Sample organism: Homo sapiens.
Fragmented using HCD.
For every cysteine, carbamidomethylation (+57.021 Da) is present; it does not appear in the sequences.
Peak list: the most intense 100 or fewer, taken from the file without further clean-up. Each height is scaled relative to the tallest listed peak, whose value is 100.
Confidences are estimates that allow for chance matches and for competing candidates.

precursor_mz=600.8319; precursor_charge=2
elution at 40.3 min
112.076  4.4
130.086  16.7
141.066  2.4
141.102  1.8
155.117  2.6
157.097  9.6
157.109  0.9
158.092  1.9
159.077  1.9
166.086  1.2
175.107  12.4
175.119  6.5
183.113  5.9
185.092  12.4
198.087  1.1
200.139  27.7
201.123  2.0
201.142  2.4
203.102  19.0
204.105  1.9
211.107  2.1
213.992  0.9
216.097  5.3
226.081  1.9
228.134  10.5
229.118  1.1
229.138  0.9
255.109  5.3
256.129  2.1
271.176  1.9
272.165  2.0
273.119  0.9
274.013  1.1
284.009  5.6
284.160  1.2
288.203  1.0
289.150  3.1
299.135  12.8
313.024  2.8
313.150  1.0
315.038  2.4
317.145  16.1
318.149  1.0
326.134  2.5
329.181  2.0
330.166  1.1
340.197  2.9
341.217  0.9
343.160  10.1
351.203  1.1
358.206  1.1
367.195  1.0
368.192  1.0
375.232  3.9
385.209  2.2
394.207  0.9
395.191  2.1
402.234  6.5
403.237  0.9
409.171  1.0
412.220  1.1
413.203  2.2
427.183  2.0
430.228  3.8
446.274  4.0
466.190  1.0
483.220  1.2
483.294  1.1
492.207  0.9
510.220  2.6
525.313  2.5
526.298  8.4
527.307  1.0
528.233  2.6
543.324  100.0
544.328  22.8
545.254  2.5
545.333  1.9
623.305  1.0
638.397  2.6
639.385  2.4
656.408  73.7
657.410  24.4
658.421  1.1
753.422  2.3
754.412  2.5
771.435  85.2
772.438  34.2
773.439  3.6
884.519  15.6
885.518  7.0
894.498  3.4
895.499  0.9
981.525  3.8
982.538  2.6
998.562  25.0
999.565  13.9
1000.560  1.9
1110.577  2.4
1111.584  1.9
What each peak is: 175.119 (y1), 288.203 (y2), 375.232 (y3), 446.274 (y4), 543.324 (y5), 272.165 (y5 2+), 656.408 (y6), 771.435 (y7), 884.519 (y8), 998.562 (y9), 203.102 (b2), 317.145 (b3), 430.228 (b4), 545.254 (b5), 157.109 (y1-H2O), 158.092 (y1-NH3), 271.176 (y2-NH3), 358.206 (y3-NH3), 525.313 (y5-H2O), 526.298 (y5-NH3), 638.397 (y6-H2O), 639.385 (y6-NH3), 753.422 (y7-H2O), 754.412 (y7-NH3), 185.092 (b2-H2O), 299.135 (b3-H2O), 412.220 (b4-H2O), 413.203 (b4-NH3), 528.233 (b5-NH3), 175.107 (a2), 289.150 (a3), 402.234 (a4), 141.066 (internal AS-H2O), 159.077 (internal AS), 183.113 (internal SL-H2O), 198.087 (internal TN-H2O), 200.139 (internal NI-CO), 201.123 (internal SL), 216.097 (internal TN), 228.134 (internal NI), 229.118 (internal ID), 256.129 (internal PAS), 329.181 (internal TNI), 343.160 (internal NID), 201.142 (internal NI-CO 13C), 204.105 (b2 13C), 229.138 (internal NI 13C), 318.149 (b3 13C), 403.237 (a4 13C), 544.328 (y5 13C), 545.333 (y5 13C2), 657.410 (y6 13C), 772.438 (y7 13C), 773.439 (y7 13C2), 885.518 (y8 13C), 999.565 (y9 13C), 1000.560 (y9 13C2)
Peptide candidates: {"TTNIDLPASLR": "high"}
Mods: none
Molecular formula: C51H89N15O18
Calculated mass: 1199.6510 Da
Mass error: -1.5 ppm
Explained intensity: 86%
Bonds covered: 9 of 10
Protein match: Arginine/serine-rich protein 1 (RSRP1, Q9BUV0)
Residues: 192-202
Species: Homo sapiens
Neutral mass: 1199.649 Da